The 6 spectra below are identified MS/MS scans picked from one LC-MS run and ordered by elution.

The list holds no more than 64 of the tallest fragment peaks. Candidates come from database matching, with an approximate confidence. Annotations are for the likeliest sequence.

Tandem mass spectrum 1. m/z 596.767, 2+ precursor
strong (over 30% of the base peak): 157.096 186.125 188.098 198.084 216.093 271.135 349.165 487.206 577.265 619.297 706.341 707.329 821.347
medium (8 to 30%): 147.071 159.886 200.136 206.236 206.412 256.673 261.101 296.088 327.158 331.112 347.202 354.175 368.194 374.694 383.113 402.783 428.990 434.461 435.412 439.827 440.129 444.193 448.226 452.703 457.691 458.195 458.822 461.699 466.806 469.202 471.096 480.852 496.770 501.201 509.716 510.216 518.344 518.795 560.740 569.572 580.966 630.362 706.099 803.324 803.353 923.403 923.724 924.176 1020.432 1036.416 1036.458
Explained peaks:
y2	349.165
y3	448.226
y5	619.297
y6	706.341
y7	821.347
y8++	461.699
y9	1036.458
b2	157.096
b3	271.135
b5	487.206
y7-H2O	803.353
y8-H2O++	452.703
y9-H2O++	509.716
y9-NH3++	510.216
b4-H2O	354.175
b5-H2O	469.202
Assignment: GVNTDSGNVC[+71.0371]R 90%

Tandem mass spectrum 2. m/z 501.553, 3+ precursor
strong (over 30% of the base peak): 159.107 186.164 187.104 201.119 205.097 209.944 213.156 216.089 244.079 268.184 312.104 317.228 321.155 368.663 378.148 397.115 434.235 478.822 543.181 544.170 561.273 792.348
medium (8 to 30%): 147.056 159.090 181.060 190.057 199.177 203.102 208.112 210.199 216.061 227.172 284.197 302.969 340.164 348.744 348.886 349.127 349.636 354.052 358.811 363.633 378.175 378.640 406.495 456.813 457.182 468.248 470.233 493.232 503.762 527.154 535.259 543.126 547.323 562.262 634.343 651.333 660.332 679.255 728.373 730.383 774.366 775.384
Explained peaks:
y2	321.155
y3	434.235
y4	547.323
y5	634.343
b2	312.104
b4	543.181
b6++	349.127
b6-H2O	679.255
a1	147.056
Assignment: C[+71.0371]HC[+71.0371]GPGGDSLIC[+71.0371]K 90%

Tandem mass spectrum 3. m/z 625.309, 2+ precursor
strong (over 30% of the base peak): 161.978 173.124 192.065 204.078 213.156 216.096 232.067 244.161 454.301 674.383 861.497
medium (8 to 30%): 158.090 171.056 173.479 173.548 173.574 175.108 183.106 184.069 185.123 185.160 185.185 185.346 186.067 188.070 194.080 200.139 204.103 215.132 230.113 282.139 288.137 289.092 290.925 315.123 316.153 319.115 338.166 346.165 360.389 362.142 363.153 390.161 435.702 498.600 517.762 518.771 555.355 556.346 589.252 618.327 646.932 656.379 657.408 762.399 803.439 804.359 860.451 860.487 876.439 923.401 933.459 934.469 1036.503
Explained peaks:
y2	244.161
y4	454.301
y5	555.355
y6	656.379
y7	803.439
y8	860.487
y9++	517.762
b3	216.096
Assignment: SAGC[+71.0371]GFTTPLPK 90%

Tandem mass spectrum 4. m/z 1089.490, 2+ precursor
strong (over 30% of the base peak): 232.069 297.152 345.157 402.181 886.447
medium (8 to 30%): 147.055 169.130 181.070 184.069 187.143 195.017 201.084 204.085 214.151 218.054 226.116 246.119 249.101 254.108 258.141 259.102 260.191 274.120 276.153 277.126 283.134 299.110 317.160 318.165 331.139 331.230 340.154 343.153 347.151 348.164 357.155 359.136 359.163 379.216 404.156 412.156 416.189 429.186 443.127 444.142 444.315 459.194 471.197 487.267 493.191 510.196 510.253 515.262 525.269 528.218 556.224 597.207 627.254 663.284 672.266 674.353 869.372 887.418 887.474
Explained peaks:
y2	260.191
y3	331.230
y4	444.315
y6	674.353
y8	886.447
b3	345.157
b4	402.181
b5	515.262
a3	317.160
a5	487.267
int(VC[+71.0371]G)	331.139
int(LC[+71.0371]GN)	459.194
int(PDDDL)	556.224
int(PDDDLA)	627.254
Assignment: AVC[+71.0371]GLC[+71.0371]GNFNGNPDDDLALK 90%

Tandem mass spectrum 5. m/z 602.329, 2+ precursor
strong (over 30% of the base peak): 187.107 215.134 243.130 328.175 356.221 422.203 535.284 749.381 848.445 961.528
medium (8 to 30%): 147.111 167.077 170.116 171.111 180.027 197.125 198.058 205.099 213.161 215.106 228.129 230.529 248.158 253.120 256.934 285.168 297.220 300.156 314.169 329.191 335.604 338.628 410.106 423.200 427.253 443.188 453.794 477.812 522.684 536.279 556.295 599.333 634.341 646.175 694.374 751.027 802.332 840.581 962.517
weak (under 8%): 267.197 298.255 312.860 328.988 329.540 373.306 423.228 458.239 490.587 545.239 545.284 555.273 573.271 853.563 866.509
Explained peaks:
y1	147.111
y2	248.158
y3	422.203
y4	535.284
y6	749.381
y7	848.445
y8	961.528
b2	243.130
a2	215.134
int(LV)	213.161
int(VDV)	314.169
int(LVDV)	427.253
y3 M+1	423.200
y4 M+1	536.279
y8 M+1	962.517
Assignment: IELVDVLC[+71.0371]TK 90%

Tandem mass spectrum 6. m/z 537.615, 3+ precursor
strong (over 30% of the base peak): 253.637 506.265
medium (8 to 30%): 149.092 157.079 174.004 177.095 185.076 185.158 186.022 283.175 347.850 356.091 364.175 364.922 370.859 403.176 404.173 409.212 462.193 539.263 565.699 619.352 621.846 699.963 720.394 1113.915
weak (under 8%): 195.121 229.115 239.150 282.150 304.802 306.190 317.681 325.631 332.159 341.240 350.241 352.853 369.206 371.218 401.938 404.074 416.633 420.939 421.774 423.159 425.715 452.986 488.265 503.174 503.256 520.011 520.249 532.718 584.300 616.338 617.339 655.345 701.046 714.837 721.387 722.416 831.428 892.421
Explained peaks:
y3	409.212
y4	506.265
y4++	253.637
y5	619.352
y6	720.394
y4-H2O	488.265
y7-H2O	831.428
b4-H2O	369.206
a2	185.158
int(PSF)	332.159
int(SSLD)	403.176
y6 M+1	721.387
Assignment: LVSSLDFETLPSFR 90%

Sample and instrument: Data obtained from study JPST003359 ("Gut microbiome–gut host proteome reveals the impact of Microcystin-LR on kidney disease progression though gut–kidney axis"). Conditions of this sample: treatment: microcystin-LR. Proteolytic enzyme: trypsin.